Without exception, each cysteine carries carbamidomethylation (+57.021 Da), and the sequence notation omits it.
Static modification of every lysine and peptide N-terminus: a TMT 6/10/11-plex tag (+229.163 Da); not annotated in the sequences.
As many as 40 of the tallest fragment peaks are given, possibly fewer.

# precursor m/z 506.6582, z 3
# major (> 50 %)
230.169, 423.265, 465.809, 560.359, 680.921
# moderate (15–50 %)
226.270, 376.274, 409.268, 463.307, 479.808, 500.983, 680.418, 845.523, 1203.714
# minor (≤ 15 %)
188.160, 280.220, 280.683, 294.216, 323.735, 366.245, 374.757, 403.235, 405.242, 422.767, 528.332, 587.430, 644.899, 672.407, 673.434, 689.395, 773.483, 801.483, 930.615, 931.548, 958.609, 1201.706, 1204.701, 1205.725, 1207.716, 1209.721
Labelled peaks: 376.274 y1 +K | 463.307 y2 +S | 560.359 y3 +P | 280.683 y3 2+ | 673.434 y4 +L | 931.548 y7 +SGN | 587.430 b1 +K | 294.216 b1 2+ | 366.245 b3 2+ +SG | 845.523 b4 +N | 423.265 b4 2+ | 958.609 b5 +L | 479.808 b5 2+ | 528.332 b6 2+ +P | 930.615 a5 | 500.983 precursor-NH3 3+ | 230.169 intact tag
Leading candidate: KSGNLPSK
P(correct): 0.99
Close rivals: n/a
Calculated monoisotopic mass: 1516.9546 Da | Precursor error: -1.2 ppm | Bond coverage: 6 of 7 | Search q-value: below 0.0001 | Observed mass: 1516.953 Da | Residues the ladder does not order: S2-G3

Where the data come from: Sample origin: Homo sapiens. Recorded for this sample: strain: SaOS-2; material: osteosarcoma cells; tmt mix: MST4 overexpression and empty vector control, three replicates each. Peptides were produced with trypsin as the protease. Acquired on Orbitrap Fusion with HCD.